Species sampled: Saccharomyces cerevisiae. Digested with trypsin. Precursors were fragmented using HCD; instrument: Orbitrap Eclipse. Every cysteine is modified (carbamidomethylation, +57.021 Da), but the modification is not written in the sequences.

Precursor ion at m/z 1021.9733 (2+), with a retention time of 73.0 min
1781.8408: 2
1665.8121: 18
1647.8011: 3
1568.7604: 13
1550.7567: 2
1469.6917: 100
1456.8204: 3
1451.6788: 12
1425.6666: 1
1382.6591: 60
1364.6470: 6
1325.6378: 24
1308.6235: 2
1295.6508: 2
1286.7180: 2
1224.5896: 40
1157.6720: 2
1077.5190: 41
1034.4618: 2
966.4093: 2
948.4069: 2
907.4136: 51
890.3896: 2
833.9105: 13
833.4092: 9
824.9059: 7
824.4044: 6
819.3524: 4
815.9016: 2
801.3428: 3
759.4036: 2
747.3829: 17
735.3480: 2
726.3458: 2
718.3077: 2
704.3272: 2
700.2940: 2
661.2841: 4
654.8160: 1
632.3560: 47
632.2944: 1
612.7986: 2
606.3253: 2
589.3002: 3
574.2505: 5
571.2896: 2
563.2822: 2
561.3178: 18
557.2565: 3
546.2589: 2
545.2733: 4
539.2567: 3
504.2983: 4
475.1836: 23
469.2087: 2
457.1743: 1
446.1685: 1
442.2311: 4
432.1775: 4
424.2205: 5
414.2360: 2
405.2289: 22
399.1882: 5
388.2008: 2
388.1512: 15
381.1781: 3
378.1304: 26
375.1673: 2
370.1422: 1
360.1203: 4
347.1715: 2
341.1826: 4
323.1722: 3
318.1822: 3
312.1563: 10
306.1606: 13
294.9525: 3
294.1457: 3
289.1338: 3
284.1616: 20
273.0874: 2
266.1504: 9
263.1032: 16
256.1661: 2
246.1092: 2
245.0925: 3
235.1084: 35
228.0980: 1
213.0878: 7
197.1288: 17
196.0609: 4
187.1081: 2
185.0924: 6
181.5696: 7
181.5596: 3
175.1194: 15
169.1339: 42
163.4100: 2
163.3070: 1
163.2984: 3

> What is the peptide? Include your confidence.
DFDPVSGTFK[Acetyl]CDAGVVMR, 99%

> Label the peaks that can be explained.
y1 (175.1194); y2 (306.1606); y3 (405.2289); y4 (504.2983); y5 (561.3178); y6 (632.3560); y7 (747.3829); y8 (907.4136); y9 (1077.5190); y10 (1224.5896); y10 2+ (612.7986); y11 (1325.6378); y12 (1382.6591); y13 (1469.6917); y13 2+ (735.3480); y14 (1568.7604); y15 (1665.8121); y15 2+ (833.4092); b2 (263.1032); b3 (378.1304); b4 (475.1836); b5 (574.2505); b6 (661.2841); b7 (718.3077); b8 (819.3524); y2-NH3 (289.1338); y3-NH3 (388.2008); y8-NH3 (890.3896); y12-H2O (1364.6470); y13-H2O (1451.6788); y13-H2O 2+ (726.3458); y14-H2O (1550.7567); y15-H2O (1647.8011); y15-H2O 2+ (824.4044); b2-H2O (245.0925); b3-H2O (360.1203); b4-H2O (457.1743); b7-H2O (700.2940); b8-H2O (801.3428); b9-H2O (948.4069); a2 (235.1084); a5 (546.2589); int(PV-CO) (169.1339); int(DP-CO) (185.0924); int(VS) (187.1081); int(PV) (197.1288); int(DP) (213.0878); int(SGT-H2O) (228.0980); int(SGT) (246.1092); int(GVV) (256.1661); int(PVS-H2O) (266.1504); int(PVS) (284.1616); int(DPV) (312.1563); int(FK[Acetyl]) (318.1822); int(PVSG) (341.1826); int(DPVS) (399.1882); int(PVSGT) (442.2311); int(K[Acetyl]CD) (446.1685); int(PVSGTF) (589.3002); y15-H2O 2+ iso1 (824.9059); y15 2+ iso1 (833.9105)

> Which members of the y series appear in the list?
y1, y2, y3, y4, y5, y6, y7, y8, y9, y10, y11, y12, y13, y14 and y15.

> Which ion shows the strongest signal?
m/z 1469.6917 is y13: the last 13 residues (SGTFKCDAGVVMR), charge 1+.

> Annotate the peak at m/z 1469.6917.
m/z 1469.6917: y13, the last 13 residues (SGTFKCDAGVVMR), charge 1+.